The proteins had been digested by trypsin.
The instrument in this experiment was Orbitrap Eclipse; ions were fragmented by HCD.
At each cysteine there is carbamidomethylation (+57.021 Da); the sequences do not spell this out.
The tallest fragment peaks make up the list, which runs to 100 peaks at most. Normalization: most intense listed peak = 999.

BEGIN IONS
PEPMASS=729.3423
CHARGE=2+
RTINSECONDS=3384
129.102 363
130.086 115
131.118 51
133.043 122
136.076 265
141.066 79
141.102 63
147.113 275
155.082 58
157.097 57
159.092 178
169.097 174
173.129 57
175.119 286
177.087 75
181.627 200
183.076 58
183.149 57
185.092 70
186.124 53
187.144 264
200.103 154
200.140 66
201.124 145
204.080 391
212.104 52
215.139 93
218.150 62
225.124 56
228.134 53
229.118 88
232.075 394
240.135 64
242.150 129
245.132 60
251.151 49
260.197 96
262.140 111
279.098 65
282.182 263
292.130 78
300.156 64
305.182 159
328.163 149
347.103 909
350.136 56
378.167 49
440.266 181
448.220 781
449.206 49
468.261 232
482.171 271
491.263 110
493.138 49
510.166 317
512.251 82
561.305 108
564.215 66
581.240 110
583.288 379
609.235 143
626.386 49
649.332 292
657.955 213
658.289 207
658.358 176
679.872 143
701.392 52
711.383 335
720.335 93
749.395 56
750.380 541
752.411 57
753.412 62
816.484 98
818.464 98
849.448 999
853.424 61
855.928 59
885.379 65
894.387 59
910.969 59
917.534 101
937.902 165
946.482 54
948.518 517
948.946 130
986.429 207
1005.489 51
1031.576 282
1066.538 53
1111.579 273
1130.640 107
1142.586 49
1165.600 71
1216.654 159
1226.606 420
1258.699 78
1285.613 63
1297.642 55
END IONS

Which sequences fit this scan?
CADYVVTGTWSAK, confident

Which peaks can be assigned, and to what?
849.45 is y8 | 347.10 is b3 | 750.38 is y7 | 948.52 is y9 | 1226.61 is y11 | 232.08 is b2 | 204.08 is a2 | 129.10 is y1-H2O | 510.17 is b4 | 649.33 is y6 | 147.11 is y1 | 1111.58 is y10 | 482.17 is a4 | 136.08 is Y immonium | 159.09 is W immonium | 305.18 is y3 | 201.12 is y2-NH3 | 609.24 is b5 | 133.04 is a1 | 130.09 is y1-NH3 | 491.26 is y4 | 581.24 is a5 | 720.34 is p-H2O²⁺ | 200.14 is y2-H2O | 279.10 is internal-DY | 218.15 is y2 | 350.14 is internal-ADY | 1297.64 is y12 | 378.17 is internal-DYV | 449.21 is internal-ADYV